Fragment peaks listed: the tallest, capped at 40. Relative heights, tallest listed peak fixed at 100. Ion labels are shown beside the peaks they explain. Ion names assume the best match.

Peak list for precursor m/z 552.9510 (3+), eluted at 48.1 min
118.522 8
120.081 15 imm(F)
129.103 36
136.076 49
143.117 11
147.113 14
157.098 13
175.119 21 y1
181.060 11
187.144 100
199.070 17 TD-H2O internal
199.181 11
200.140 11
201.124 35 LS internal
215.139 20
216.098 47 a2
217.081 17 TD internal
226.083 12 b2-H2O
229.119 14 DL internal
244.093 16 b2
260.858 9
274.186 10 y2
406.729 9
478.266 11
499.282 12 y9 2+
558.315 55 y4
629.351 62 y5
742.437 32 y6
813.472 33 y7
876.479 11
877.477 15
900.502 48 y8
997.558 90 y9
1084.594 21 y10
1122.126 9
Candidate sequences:
- NETDLSPSALAHFVR (high, 99%)
Theoretical neutral mass: 1655.8267 Da | Mass error: +2.7 ppm | Intensity explained: 62% | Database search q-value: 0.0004 | Protein match: Proteasome subunit beta (SMACR_04055, A0A8S8ZZJ0) | Position in protein: 71-85 | Measured neutral mass: 1655.831 Da

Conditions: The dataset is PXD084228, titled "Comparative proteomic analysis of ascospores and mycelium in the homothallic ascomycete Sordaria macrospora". The biological source of the sample is Sordaria macrospora. Sample details: genotype: wild type; medium: SWG medium. Enzymatic digestion was performed using trypsin. Tandem mass spectra were obtained on Q Exactive HF by means of HCD fragmentation.